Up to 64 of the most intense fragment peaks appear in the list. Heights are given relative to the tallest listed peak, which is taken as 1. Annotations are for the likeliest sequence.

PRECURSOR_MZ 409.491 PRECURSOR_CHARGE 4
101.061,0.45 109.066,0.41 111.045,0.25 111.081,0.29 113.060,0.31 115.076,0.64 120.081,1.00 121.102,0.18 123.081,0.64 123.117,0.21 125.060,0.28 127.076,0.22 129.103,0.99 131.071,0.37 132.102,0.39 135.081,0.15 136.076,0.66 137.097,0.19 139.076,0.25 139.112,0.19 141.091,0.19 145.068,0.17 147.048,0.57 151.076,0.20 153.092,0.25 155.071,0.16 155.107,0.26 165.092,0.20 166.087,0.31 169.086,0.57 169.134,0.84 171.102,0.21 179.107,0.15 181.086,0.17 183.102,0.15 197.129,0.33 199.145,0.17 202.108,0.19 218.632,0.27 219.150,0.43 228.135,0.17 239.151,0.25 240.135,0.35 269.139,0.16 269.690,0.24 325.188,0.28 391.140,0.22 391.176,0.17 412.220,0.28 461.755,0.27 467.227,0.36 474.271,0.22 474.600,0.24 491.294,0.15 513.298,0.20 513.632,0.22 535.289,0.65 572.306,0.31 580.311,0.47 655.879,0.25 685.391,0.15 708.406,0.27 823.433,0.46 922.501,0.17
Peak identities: y3 = 467.227, y4 = 580.311, y5 = 708.406, y6 = 823.433, y6(2+) = 412.220, y7 = 922.501, y7(2+) = 461.755, y8(2+) = 535.289, y10(2+) = 655.879, y12(3+) = 513.298, b2 = 197.129, b3 = 325.188, b4-17(2+) = 218.632, a2 = 169.134, immonium F = 120.081, immonium Y = 136.076, y12(3+) iso1 = 513.632
Plausible peptides:
1. PVQKLFVDKIREY (confident, 99%)
Modifications: none
Molecular formula: C77H123N19O20
Calculated mass: 1633.9192 Da
Share of listed intensity explained: 34%
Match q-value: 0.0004

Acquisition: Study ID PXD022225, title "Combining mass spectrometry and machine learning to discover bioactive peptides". Sample origin: Mus musculus. These peptides were analyzed without prior protease digestion. The data were collected using HCD fragmentation.